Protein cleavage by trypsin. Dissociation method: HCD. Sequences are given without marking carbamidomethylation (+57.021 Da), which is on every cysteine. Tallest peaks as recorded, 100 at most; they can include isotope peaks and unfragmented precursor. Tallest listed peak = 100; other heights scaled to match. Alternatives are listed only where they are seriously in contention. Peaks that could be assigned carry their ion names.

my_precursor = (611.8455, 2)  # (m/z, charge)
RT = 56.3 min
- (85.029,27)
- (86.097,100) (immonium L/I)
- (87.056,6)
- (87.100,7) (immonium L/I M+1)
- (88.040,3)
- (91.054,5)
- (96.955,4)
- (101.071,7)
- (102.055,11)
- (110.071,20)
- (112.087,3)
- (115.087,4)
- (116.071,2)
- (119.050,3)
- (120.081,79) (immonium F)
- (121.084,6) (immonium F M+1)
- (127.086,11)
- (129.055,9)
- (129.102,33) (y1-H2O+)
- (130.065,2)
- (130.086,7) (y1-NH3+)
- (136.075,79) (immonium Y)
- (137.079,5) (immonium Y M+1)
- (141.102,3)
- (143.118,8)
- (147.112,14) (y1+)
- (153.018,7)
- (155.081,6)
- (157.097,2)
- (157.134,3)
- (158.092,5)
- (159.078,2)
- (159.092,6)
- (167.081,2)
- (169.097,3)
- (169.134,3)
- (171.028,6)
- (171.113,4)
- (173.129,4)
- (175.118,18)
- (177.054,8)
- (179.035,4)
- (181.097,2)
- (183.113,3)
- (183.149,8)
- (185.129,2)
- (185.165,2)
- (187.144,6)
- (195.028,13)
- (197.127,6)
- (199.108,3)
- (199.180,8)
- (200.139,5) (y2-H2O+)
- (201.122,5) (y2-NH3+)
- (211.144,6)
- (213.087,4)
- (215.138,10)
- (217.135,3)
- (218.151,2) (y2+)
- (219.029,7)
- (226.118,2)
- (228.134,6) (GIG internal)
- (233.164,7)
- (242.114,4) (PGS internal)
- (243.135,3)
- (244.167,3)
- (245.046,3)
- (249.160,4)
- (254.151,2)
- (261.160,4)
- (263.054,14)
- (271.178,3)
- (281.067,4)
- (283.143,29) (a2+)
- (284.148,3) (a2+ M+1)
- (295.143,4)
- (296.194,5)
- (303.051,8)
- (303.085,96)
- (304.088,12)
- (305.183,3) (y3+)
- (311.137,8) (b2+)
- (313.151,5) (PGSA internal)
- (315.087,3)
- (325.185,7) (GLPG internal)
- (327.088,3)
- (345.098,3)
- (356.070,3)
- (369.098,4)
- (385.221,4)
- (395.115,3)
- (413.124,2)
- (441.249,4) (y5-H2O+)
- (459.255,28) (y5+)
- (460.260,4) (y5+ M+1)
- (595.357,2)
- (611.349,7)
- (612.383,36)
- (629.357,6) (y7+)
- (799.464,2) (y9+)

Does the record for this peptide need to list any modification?
No, there is none to report.

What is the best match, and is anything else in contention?
YFLGIGLPGSAK, probability 99%